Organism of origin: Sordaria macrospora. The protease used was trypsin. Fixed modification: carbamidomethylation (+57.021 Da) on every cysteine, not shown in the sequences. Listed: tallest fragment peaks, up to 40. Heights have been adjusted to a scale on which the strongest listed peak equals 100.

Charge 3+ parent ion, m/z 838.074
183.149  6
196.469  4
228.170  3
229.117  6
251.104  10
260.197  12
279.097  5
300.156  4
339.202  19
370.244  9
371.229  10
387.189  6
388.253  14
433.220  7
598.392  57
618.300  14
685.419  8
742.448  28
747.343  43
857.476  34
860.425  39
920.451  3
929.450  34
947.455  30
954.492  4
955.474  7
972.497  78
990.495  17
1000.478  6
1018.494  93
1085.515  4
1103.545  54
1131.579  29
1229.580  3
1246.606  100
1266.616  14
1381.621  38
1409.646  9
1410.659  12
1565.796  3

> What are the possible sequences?
RFEGQELSAIDYMDDGSPIQLK
Confidence in the match: 99%

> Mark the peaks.
* 229.12 = internal ID
* 251.10 = internal DY-CO
* 260.20 = y2
* 279.10 = internal DY
* 300.16 = internal AID
* 339.20 = internal PIQ
* 370.24 = y3-H2O
* 371.23 = y3-NH3
* 387.19 = internal SAID
* 388.25 = y3
* 433.22 = b3
* 598.39 = y5
* 618.30 = b5
* 685.42 = y6
* 742.45 = y7
* 747.34 = b6
* 857.48 = y8
* 860.43 = b7
* 929.45 = b8-H2O
* 947.46 = b8
* 954.49 = y9-H2O
* 955.47 = y9-NH3
* 972.50 = y9
* 990.50 = a9
* 1000.48 = b9-H2O
* 1018.49 = b9
* 1085.52 = y10-H2O
* 1103.55 = y10
* 1131.58 = b10
* 1229.58 = b11-NH3
* 1246.61 = b11
* 1266.62 = y11
* 1381.62 = y12

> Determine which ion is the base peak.
Identity of m/z 1246.606: b11 - the first 11 residues (RFEGQELSAID), charge 1+.

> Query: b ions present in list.
b3, b5, b6, b7, b8, b9, b10 and b11.

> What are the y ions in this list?
y2, y3, y5, y6, y7, y8, y9, y10, y11 and y12.

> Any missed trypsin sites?
Uncut after R1; total 1.